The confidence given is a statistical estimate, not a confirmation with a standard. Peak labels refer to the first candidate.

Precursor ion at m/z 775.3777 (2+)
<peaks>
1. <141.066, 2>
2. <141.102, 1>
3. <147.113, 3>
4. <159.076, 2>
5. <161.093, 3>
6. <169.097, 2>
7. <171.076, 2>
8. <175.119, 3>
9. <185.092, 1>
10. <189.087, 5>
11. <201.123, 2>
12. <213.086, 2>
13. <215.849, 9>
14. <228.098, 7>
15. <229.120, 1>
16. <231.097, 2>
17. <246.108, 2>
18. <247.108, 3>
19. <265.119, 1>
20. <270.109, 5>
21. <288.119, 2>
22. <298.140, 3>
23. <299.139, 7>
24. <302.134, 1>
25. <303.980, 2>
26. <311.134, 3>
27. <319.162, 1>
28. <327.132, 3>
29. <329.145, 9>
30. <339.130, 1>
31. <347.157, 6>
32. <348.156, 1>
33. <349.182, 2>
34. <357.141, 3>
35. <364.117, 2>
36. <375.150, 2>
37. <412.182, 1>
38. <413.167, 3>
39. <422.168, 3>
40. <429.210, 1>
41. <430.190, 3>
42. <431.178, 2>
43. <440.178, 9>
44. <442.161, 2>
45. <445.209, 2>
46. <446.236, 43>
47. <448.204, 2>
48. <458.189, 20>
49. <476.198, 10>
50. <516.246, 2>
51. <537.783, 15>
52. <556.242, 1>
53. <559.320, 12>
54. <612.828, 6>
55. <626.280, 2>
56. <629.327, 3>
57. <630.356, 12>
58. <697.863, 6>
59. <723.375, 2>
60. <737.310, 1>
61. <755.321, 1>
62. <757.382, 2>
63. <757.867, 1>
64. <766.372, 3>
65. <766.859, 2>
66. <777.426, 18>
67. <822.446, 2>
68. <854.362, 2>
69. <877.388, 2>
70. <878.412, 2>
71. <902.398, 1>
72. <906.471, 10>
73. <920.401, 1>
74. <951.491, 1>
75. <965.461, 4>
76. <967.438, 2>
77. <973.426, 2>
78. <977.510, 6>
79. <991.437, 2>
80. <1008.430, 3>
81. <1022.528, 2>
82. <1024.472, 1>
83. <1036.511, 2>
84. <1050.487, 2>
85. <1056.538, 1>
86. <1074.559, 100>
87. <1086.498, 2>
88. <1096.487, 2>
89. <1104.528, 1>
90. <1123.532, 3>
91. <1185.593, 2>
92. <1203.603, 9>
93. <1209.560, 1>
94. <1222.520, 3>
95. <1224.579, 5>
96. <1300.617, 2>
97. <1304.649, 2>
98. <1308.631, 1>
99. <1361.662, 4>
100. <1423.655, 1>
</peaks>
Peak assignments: {"175.119": "y1", "349.182": "y3", "446.236": "y4", "559.320": "y5", "630.356": "y6", "777.426": "y7", "906.471": "y8", "977.510": "y9", "1074.559": "y10", "537.783": "y10^2", "1203.603": "y11", "1304.649": "y12", "1361.662": "y13", "189.087": "b2", "246.108": "b3", "347.157": "b4", "476.198": "b5", "920.401": "b9", "991.437": "b10", "1104.528": "b11", "429.210": "y4-17", "1185.593": "y11-18", "171.076": "b2-18", "228.098": "b3-18", "329.145": "b4-18", "458.189": "b5-18", "626.280": "b7-18", "755.321": "b8-18", "902.398": "b9-18", "973.426": "b10-18", "161.093": "a2", "319.162": "a4", "448.204": "a5", "766.372": "precursor-18^2", "766.859": "precursor-17^2", "141.066": "GT-18 internal", "141.102": "PA-28 internal", "159.076": "GT internal", "169.097": "PA internal", "185.092": "PS internal", "213.086": "TE-18 internal", "231.097": "TE internal", "270.109": "GTE-18 internal", "288.119": "GTE internal", "298.140": "EPA internal", "348.156": "AEF internal", "375.150": "SGTE internal", "445.209": "PAEF internal", "516.246": "PAEFA internal", "629.327": "PAEFAL internal"}
Plausible peptides:
#1 TSGTEPAEFALPSSR [99%]
Mods: none
Elemental formula: C66H104N18O25
Monoisotopic mass: 1548.7420 Da
Precursor mass error: -0.7 ppm
Backbone bonds with an ion: 12 of 14
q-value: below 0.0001
Species: Bos taurus
Precursor neutral mass: 1548.741 Da
Order not shown by the fragments: T1-S2

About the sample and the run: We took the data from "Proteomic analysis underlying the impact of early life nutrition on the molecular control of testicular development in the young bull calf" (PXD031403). Material from Bos taurus was analysed. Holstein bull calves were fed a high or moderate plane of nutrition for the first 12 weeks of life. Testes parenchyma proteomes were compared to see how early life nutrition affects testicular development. Experimental condition: material: testes parenchyma. Digestion protease: trypsin. Instrument and fragmentation method: Q Exactive, HCD.